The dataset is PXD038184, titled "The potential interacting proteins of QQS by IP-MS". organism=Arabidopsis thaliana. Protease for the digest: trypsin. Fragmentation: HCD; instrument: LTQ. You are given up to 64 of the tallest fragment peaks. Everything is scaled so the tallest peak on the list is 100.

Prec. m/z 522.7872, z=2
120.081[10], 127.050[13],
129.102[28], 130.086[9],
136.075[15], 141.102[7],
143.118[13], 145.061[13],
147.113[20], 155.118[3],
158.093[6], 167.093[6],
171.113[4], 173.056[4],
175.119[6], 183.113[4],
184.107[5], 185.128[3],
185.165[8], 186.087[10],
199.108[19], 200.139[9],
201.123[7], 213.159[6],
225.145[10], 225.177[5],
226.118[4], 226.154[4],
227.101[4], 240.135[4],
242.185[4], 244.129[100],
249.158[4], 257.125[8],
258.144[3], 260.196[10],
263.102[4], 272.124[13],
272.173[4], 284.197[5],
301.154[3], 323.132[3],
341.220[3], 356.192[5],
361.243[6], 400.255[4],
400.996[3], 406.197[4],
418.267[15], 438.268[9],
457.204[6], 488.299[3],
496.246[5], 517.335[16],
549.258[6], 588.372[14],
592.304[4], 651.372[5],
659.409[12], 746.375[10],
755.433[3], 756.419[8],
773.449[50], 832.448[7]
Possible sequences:
1. (+57.02)-DVNAAVGTIK: 0.60
2. D(+57.02)VNAAVGTIK: 0.25
Precursor neutral mass: 1043.560 Da
Marked peaks (best match): 147.11 -> y1 +K | 260.20 -> y2 +I | 361.24 -> y3 +T | 418.27 -> y4 +G | 517.34 -> y5 +V | 588.37 -> y6 +A | 659.41 -> y7 +A | 773.45 -> y8 +N | 173.06 -> b1 +(+57.02)-D | 272.12 -> b2 +V | 457.20 -> b4 +NA | 129.10 -> y1-H2O | 130.09 -> y1-NH3 | 242.19 -> y2-H2O | 400.26 -> y4-H2O | 755.43 -> y8-H2O | 756.42 -> y8-NH3 | 145.06 -> a1 | 244.13 -> a2 | 143.12 -> internal AV-CO | 158.09 -> internal NA-CO | 171.11 -> internal AV | 186.09 -> internal NA | 240.14 -> internal VGT-H2O | 257.13 -> internal NAA | 258.14 -> internal VGT | 356.19 -> internal VNAA